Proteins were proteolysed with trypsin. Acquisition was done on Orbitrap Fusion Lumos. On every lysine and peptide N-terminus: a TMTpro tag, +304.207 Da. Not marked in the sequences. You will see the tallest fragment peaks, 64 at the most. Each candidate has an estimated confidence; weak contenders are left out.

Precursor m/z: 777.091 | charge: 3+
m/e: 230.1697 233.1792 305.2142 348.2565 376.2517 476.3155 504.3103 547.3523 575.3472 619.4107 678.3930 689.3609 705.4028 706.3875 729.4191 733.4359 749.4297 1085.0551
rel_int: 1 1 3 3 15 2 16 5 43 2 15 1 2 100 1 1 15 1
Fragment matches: 305.2142 = intact tag
Best match: DFDVTTNATPEQVRK 60%
Precursor neutral mass: 2328.251 Da